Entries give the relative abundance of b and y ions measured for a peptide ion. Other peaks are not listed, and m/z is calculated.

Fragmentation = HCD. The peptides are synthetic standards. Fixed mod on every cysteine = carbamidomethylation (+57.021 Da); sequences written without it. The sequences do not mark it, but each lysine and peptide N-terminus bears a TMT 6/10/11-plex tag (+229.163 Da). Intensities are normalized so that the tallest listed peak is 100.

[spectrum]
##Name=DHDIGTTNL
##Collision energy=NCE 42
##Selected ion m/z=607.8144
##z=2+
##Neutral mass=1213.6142
Peak,m/z,Intensity,ion
1,132.102,2,y1+
2,246.145,4,y2+
3,345.197,19,b1+
4,355.687,10,b4++
5,384.198,24,b5++
6,434.722,2,b6++
7,482.256,17,b2+
8,597.283,100,b3+
9,710.367,12,b4+
10,767.389,12,b5+
11,868.436,2,b6+

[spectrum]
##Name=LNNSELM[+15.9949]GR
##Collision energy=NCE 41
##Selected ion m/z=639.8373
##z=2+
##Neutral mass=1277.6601
Peak,m/z,Intensity,ion
1,175.119,43,y1+
2,232.140,28,y2+
3,343.254,33,b1+
4,379.176,1,y3+
5,457.297,22,b2+
6,492.260,4,y4+
7,571.340,28,b3+
8,658.372,32,b4+
9,708.334,2,y6+
10,787.415,100,b5+
11,900.499,31,b6+
12,936.420,2,y8+
13,1047.534,1,b7+

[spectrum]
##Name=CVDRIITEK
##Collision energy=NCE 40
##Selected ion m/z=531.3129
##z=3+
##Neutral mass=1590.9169
Peak,m/z,Intensity,ion
1,303.687,2,y3++
2,376.276,67,y1+
3,380.702,50,b4++
4,390.201,36,b1+
5,437.244,7,b5++
6,489.269,41,b2+
7,493.786,7,b6++
8,494.821,57,y6++
9,505.318,44,y2+
10,544.310,8,b7++
11,552.335,6,y7++
12,601.869,8,y8++
13,604.296,57,b3+
14,606.366,100,y3+
15,608.831,14,b8++
16,760.397,4,b4+
17,832.534,26,y5+
18,873.481,3,b5+
19,986.565,3,b6+
20,1087.613,2,b7+
21,1216.656,4,b8+

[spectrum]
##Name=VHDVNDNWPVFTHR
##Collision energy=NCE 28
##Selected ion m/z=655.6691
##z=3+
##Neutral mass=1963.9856
Peak,m/z,Intensity,ion
1,175.119,5,y1+
2,233.652,1,b2++
3,291.166,9,b3++
4,312.178,3,y2+
5,329.239,2,b1+
6,340.700,6,b4++
7,378.711,28,y6++
8,397.722,11,b5++
9,413.226,6,y3+
10,455.235,31,b6++
11,466.298,4,b2+
12,471.751,4,y7++
13,512.256,58,b7++
14,560.294,16,y4+
15,581.324,11,b3+
16,605.296,22,b8++
17,653.823,2,b9++
18,659.362,12,y5+
19,680.393,9,b4+
20,756.415,100,y6+
21,794.436,3,b5+
22,909.463,6,b6+
23,942.494,5,y7+
24,1023.506,18,b7+
25,1056.537,3,y8+
26,1171.564,1,y9+
27,1209.585,6,b8+
28,1285.607,2,y10+

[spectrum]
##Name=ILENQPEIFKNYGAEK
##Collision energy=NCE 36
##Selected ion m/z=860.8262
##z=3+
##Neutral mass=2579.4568
Peak,m/z,Intensity,ion
1,343.254,98,b1+
2,376.276,57,y1+
3,456.338,49,b2+
4,505.318,18,y2+
5,576.355,14,y3+
6,585.381,59,b3+
7,633.377,54,y4+
8,634.374,28,y7++
9,699.424,43,b4+
10,707.908,27,y8++
11,764.450,26,y9++
12,796.440,39,y5+
13,827.482,87,b5+
14,835.998,27,b10++
15,877.498,100,y11++
16,893.019,26,b11++
17,910.483,51,y6+
18,924.535,4,b6+
19,941.527,12,y12++
20,974.551,12,b12++
21,998.549,27,y13++
22,1003.062,7,b13++
23,1038.580,11,b14++
24,1053.578,32,b7+
25,1063.070,23,y14++
26,1103.101,14,b15++
27,1119.612,46,y15++
28,1166.662,18,b8+
29,1267.741,17,y7+
30,1313.730,9,b9+
31,1414.809,18,y8+
32,1527.894,5,y9+
33,1753.989,15,y11+

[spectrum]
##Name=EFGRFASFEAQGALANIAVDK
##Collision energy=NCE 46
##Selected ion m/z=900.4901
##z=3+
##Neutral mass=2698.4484
Peak,m/z,Intensity,ion
1,359.213,32,b1+
2,360.206,13,b4++
3,376.276,100,y1+
4,433.740,2,b5++
5,469.258,3,b6++
6,491.303,33,y2+
7,506.281,11,b2+
8,512.774,5,b7++
9,563.303,8,b3+
10,586.309,6,b8++
11,590.371,19,y3+
12,650.830,37,b9++
13,661.408,24,y4+
14,686.348,13,b10++
15,719.404,4,b4+
16,750.378,24,b11++
17,774.492,4,y5+
18,778.888,34,b12++
19,814.407,10,b13++
20,838.464,3,y14++
21,870.949,2,b14++
22,888.535,2,y6+
23,959.572,2,y7+
24,1024.541,2,b7+
25,1171.610,2,b8+
26,1300.652,5,b9+
27,1371.689,2,b10+

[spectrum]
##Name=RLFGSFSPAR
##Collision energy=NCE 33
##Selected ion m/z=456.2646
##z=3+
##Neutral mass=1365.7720
Peak,m/z,Intensity,ion
1,172.108,8,y3++
2,175.119,63,y1+
3,193.639,15,b1++
4,215.624,4,y4++
5,246.156,3,y2+
6,250.181,3,b2++
7,289.158,4,y5++
8,323.716,2,b3++
9,343.209,38,y3+
10,352.226,5,b4++
11,395.742,12,b5++
12,430.241,49,y4+
13,469.276,22,b6++
14,512.792,100,b7++
15,561.319,13,b8++
16,577.309,23,y5+
17,596.837,44,b9++
18,664.341,14,y6+
19,721.363,15,y7+
20,868.431,6,y8+
21,981.515,2,y9+
22,1024.578,5,b7+

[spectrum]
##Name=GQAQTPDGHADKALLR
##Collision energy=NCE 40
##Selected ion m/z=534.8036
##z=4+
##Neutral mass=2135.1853
Peak,m/z,Intensity,ion
1,175.119,39,y1+
2,287.192,16,b1+
3,288.203,5,y2+
4,384.907,8,y8+++
5,401.287,3,y3+
6,403.914,5,y9+++
7,415.250,100,b2+
8,415.295,22,y5++
9,442.256,3,y10+++
10,472.324,7,y4+
11,472.808,16,y6++
12,474.607,3,y11+++
13,486.287,83,b3+
14,508.327,40,y7++
15,576.856,11,y8++
16,605.367,61,y9++
17,614.346,62,b4+
18,662.880,25,y10++
19,711.407,40,y11++
20,715.394,11,b5+
21,761.931,3,y12++
22,829.582,7,y5+
23,944.609,4,y6+
24,984.495,2,b8+
25,1015.646,6,y7+
26,1209.727,1,y9+

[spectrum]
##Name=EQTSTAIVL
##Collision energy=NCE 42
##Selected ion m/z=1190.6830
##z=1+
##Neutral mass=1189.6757
Peak,m/z,Intensity,ion
1,359.213,100,b1+
2,487.271,72,b2+
3,588.319,37,b3+
4,675.351,51,b4+
5,776.399,47,b5+
6,847.436,25,b6+
7,960.520,3,b7+

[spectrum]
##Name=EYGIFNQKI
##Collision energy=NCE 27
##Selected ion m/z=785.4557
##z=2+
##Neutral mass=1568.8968
Peak,m/z,Intensity,ion
1,359.213,56,b1+
2,489.360,17,y2+
3,522.276,25,b2+
4,579.298,15,b3+
5,617.418,14,y3+
6,692.382,41,b4+
7,719.908,100,b8++
8,731.461,32,y4+
9,839.450,22,b5+
10,878.530,43,y5+
11,953.493,18,b6+
12,1048.635,34,y7+
13,1081.552,11,b7+
14,1211.699,40,y8+

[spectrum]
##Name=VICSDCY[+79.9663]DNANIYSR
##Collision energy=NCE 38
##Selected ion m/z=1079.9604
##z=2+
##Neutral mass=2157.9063
Peak,m/z,Intensity,ion
1,175.119,31,y1+
2,262.151,13,y2+
3,329.239,100,b1+
4,425.214,21,y3+
5,442.323,46,b2+
6,538.298,12,y4+
7,602.353,14,b3+
8,652.341,6,y5+
9,689.385,8,b4+
10,723.378,10,y6+
11,804.412,22,b5+
12,837.421,48,y7+
13,952.448,5,y8+
14,964.443,7,b6+
15,1207.473,3,b7+
16,1322.500,5,b8+
17,1355.509,6,y10+